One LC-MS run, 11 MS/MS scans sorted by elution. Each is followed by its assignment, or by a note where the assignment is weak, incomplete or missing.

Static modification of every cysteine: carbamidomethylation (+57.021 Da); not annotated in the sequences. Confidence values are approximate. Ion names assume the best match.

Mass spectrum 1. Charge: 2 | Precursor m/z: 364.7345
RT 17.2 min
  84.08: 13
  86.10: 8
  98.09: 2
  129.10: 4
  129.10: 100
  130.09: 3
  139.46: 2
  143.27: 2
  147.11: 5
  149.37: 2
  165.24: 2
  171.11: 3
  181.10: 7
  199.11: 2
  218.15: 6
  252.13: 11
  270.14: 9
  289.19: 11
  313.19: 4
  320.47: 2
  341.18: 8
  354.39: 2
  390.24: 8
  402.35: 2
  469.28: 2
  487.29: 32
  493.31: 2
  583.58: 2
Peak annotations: 147.11 -> y1, 218.15 -> y2, 289.19 -> y3, 390.24 -> y4, 487.29 -> y5, 129.10 -> y1-H2O, 130.09 -> y1-NH3, 469.28 -> y5-H2O, 252.13 -> internal-PTA-H2O, 270.14 -> internal-PTA, 341.18 -> internal-PTAA, 84.08 -> immonium K-NH3, 86.10 -> immonium L/I
Top candidate: LKPTAAK [highly likely, 95%]
Chemical formula: C33H61N9O9; Mass error: -6.5 ppm; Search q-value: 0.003; Source protein: Large ribosomal subunit protein uL1 (rplA, A5FIJ0); Order not fixed by the main ion series: L1-K2

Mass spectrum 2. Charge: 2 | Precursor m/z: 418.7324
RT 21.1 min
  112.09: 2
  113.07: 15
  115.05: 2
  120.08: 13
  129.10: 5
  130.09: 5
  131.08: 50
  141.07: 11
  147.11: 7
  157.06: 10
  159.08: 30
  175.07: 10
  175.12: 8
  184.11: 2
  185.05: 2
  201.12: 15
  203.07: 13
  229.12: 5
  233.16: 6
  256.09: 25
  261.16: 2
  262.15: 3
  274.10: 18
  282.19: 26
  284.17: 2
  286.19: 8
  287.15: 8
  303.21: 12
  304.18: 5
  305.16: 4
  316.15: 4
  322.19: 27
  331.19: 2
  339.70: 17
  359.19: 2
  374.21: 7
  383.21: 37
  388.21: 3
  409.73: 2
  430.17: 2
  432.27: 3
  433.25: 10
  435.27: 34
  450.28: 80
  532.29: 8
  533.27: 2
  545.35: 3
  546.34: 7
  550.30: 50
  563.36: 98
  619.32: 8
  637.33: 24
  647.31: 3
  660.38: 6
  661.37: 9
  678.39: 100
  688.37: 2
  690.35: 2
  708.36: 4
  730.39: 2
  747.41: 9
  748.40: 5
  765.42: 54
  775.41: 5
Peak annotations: 147.11 -> y1, 303.21 -> y2, 450.28 -> y3, 563.36 -> y4, 282.19 -> y4^2+, 678.39 -> y5, 339.70 -> y5^2+, 765.42 -> y6, 383.21 -> y6^2+, 159.08 -> b2, 274.10 -> b3, 690.35 -> b6, 129.10 -> y1-H2O, 130.09 -> y1-NH3, 286.19 -> y2-NH3, 432.27 -> y3-H2O, 433.25 -> y3-NH3, 545.35 -> y4-H2O, 546.34 -> y4-NH3, 660.38 -> y5-H2O, 661.37 -> y5-NH3, 331.19 -> y5-NH3^2+, 747.41 -> y6-H2O, 748.40 -> y6-NH3, 374.21 -> y6-H2O^2+, 141.07 -> b2-H2O, 256.09 -> b3-H2O, 131.08 -> a2, 409.73 -> p-H2O^2+, 175.07 -> internal-SD-CO, 185.05 -> internal-SD-H2O, 201.12 -> internal-DL-CO, 203.07 -> internal-SD, 229.12 -> internal-DL, 233.16 -> internal-LF-CO, 261.16 -> internal-LF, 304.18 -> internal-FR, 316.15 -> internal-SDL, 532.29 -> internal-DLFR, 112.09 -> immonium R-NH3, 120.08 -> immonium F
Top candidate: ASDLFRK [almost certain, 99%]
Chemical formula: C37H61N11O11; Mass error: -5.9 ppm; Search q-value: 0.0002; Source protein: 3-hydroxyacyl-CoA dehydrogenase, NAD-binding (Fjoh_4753, A5FAL7); Order not fixed by the main ion series: none

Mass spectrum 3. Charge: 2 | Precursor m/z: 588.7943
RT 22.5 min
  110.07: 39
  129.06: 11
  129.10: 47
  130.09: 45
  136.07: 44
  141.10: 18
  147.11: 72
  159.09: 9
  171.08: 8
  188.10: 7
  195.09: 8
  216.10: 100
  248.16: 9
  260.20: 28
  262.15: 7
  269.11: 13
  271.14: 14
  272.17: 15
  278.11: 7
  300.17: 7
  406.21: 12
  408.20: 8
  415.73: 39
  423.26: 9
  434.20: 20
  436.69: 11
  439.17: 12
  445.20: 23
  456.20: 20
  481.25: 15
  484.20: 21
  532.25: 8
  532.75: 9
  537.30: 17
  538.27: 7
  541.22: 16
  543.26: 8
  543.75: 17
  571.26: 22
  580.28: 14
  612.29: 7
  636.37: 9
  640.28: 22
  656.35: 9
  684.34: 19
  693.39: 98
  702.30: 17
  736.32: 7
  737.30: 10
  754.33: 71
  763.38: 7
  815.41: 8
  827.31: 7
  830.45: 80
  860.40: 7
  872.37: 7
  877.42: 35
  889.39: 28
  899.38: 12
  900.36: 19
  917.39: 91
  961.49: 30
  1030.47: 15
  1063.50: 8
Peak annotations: 147.11 -> y1, 260.20 -> y2, 423.26 -> y3, 537.30 -> y4, 636.37 -> y5, 693.39 -> y6, 830.45 -> y7, 415.73 -> y7^2+, 961.49 -> y8, 481.25 -> y8^2+, 538.27 -> y9^2+, 216.10 -> b2, 484.20 -> b4, 541.22 -> b5, 640.28 -> b6, 754.33 -> b7, 917.39 -> b8, 1030.47 -> b9, 129.10 -> y1-H2O, 130.09 -> y1-NH3, 736.32 -> b7-H2O, 737.30 -> b7-NH3, 899.38 -> b8-H2O, 900.36 -> b8-NH3, 188.10 -> a2, 456.20 -> a4, 612.29 -> a6, 889.39 -> a8, 580.28 -> p-NH3^2+, 195.09 -> internal-HG, 269.11 -> internal-MH, 271.14 -> internal-GVN, 278.11 -> internal-NY, 408.20 -> internal-HGVN, 434.20 -> internal-GVNY, 110.07 -> immonium H, 136.07 -> immonium Y
Top candidate: TNMHGVNYIK [almost certain, 99%]
Chemical formula: C51H81N15O15S; Mass error: -1.4 ppm; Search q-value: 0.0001; Source protein: arginine deiminase (Fjoh_0366, A5FN10); Order not fixed by the main ion series: none

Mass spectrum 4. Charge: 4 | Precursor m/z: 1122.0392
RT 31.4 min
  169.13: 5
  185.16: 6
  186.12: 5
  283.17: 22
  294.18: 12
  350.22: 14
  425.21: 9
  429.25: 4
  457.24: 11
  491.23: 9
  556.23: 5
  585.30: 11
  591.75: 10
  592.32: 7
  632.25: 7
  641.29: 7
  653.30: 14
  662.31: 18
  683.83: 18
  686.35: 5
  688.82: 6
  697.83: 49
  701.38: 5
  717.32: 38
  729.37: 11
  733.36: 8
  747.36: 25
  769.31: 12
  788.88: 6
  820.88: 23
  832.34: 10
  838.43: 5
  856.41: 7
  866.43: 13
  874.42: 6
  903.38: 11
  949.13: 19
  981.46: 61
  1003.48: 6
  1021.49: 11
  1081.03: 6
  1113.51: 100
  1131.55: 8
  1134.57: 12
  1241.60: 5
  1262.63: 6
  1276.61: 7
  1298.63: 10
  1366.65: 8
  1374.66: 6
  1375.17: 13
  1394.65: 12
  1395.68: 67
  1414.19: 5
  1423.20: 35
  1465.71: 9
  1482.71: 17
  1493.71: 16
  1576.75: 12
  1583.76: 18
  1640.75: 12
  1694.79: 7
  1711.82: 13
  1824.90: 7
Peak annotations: no ion series assigned
Top candidate: unknown

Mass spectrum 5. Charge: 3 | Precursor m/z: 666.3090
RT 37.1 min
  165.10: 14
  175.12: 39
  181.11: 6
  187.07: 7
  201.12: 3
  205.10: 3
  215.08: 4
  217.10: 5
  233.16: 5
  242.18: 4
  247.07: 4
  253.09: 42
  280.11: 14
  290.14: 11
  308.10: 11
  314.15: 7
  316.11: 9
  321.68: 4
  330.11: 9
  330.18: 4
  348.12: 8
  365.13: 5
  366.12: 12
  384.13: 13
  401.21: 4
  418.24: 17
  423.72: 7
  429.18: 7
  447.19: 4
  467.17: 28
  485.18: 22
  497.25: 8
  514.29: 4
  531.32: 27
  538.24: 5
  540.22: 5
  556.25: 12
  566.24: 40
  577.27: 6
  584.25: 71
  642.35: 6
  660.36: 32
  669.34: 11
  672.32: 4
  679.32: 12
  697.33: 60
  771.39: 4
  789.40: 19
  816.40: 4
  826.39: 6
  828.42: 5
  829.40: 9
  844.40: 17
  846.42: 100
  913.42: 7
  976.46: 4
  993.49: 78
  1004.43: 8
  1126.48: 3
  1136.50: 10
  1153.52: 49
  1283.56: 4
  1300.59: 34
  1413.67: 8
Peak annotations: 175.12 -> y1, 290.14 -> y2, 418.24 -> y3, 531.32 -> y4, 660.36 -> y5, 789.40 -> y6, 846.42 -> y7, 423.72 -> y7^2+, 993.49 -> y8, 497.25 -> y8^2+, 1153.52 -> y9, 577.27 -> y9^2+, 1300.59 -> y10, 1413.67 -> y11, 253.09 -> b2, 384.13 -> b3, 485.18 -> b4, 584.25 -> b5, 697.33 -> b6, 844.40 -> b7, 1004.43 -> b8, 401.21 -> y3-NH3, 514.29 -> y4-NH3, 642.35 -> y5-H2O, 321.68 -> y5-H2O^2+, 771.39 -> y6-H2O, 828.42 -> y7-H2O, 829.40 -> y7-NH3, 976.46 -> y8-NH3, 1136.50 -> y9-NH3, 1283.56 -> y10-NH3, 366.12 -> b3-H2O, 467.17 -> b4-H2O, 566.24 -> b5-H2O, 679.32 -> b6-H2O, 826.39 -> b7-H2O, 556.25 -> a5, 669.34 -> a6, 816.40 -> a7, 187.07 -> internal-GE, 201.12 -> internal-TV, 205.10 -> internal-FG, 242.18 -> internal-LK, 247.07 -> internal-DM, 280.11 -> internal-FC-CO, 308.10 -> internal-FC, 316.11 -> internal-GEE, 330.11 -> internal-DMT-H2O, 348.12 -> internal-DMT, 365.13 -> internal-CFG, 447.19 -> internal-DMTV
Top candidate: HDMTVIFCFGEELKDR [almost certain, 99%]
Chemical formula: C87H133N23O27S2; Mass error: -6.6 ppm; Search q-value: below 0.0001; Source protein: Triosephosphate isomerase (tpiA, A5FE44); Order not fixed by the main ion series: H1-D2

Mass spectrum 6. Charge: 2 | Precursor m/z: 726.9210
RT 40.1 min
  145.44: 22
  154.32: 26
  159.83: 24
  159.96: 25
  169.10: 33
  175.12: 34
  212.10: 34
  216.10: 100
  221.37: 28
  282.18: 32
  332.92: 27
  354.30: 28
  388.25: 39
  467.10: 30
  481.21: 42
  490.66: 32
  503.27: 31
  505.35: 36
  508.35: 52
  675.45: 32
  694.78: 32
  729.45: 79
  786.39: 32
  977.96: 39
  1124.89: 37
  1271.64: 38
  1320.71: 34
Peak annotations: 388.25 -> y3, 503.27 -> y4, 729.45 -> y6, 216.10 -> b2, 481.21 -> b5-NH3, 282.18 -> internal-PAL, 508.35 -> internal-PALIL
Top candidate: TNNPALILIDIQK [about even, 60%] or anything else [about even, 40%]

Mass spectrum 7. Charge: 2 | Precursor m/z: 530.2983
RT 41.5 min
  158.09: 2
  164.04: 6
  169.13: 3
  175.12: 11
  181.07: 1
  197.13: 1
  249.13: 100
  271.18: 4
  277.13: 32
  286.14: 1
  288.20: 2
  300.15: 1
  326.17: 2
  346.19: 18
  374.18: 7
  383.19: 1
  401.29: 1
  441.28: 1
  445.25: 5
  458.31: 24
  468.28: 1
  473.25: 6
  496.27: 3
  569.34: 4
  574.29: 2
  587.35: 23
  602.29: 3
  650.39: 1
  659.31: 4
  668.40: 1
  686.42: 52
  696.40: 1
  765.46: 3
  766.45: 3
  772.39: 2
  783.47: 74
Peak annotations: 175.12 -> y1, 288.20 -> y2, 401.29 -> y3, 659.31 -> b5, 772.39 -> b6, 158.09 -> y1-NH3, 271.18 -> y2-NH3
Top candidate: [Acetyl]-M[Oxidation]NNKLIIR [less likely, 35%] or anything else [more likely than not, 65%]

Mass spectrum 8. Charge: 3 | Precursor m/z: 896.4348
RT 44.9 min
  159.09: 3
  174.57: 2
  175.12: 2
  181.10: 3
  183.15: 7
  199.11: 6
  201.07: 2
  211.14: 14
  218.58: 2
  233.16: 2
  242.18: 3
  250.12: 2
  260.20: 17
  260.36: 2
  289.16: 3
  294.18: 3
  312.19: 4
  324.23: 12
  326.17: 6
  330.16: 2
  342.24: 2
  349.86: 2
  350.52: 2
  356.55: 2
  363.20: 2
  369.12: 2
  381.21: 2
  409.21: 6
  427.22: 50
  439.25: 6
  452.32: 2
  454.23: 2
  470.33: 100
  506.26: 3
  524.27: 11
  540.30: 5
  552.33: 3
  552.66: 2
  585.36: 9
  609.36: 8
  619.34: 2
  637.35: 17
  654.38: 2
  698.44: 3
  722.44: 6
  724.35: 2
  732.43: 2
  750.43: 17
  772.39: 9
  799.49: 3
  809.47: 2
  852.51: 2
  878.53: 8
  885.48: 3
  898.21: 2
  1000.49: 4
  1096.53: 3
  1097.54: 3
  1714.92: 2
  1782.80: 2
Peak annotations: no ion series assigned
Top candidate: unassigned

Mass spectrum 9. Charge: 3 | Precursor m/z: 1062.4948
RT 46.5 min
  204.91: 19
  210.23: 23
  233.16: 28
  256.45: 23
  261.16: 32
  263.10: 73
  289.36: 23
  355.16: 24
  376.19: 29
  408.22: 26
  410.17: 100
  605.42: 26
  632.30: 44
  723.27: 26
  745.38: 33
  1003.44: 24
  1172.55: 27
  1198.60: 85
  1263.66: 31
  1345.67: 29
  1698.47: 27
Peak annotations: 261.16 -> y2, 632.30 -> y5, 745.38 -> y6, 1198.60 -> y11, 1345.67 -> y12, 263.10 -> b2, 410.17 -> b3, 355.16 -> internal-PGEA, 376.19 -> internal-DFI
Top candidate: FDFIFLGM[Oxidation]GDDGHTASLFPGEAVLNEQNK [highly likely, 90%]
Chemical formula: C143H209N35O46S; Mass error: -5.8 ppm; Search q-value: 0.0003; Source protein: 6-phosphogluconolactonase (pgl, A5FAH5); Order not fixed by the main ion series: F1-D2, I4-L17, P19-V23, N25-Q27, N28-K29

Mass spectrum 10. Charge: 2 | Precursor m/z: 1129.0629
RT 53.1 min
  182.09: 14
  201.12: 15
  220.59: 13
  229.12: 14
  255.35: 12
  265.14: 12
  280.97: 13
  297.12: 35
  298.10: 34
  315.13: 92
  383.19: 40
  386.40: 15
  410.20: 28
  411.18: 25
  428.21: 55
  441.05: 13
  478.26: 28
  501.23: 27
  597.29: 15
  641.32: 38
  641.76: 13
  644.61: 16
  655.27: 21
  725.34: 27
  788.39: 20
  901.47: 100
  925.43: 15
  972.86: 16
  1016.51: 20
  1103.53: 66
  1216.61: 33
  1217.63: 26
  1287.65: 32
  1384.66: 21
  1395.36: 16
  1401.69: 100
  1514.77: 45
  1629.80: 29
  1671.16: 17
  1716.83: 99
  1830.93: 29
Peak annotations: no ion series assigned
Top candidate: unidentified

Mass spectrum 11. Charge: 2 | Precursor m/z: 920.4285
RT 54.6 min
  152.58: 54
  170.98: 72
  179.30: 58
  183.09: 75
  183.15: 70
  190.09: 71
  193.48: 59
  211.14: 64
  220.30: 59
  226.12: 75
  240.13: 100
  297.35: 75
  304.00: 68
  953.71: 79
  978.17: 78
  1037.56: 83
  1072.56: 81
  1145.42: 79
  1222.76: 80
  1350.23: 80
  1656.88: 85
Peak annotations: no ion series assigned
Top candidate: no confident match

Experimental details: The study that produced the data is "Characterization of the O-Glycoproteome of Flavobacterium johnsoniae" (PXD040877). Sampled organism(s): Flavobacterium johnsoniae UW101. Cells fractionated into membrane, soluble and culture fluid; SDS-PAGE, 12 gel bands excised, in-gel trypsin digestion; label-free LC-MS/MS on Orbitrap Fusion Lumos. Experimental condition: strain: UW101; material: soluble fraction; extract: SDS-PAGE gel bands, trypsin digest. Peptides were produced with trypsin as the protease. These spectra were measured on Orbitrap Fusion Lumos.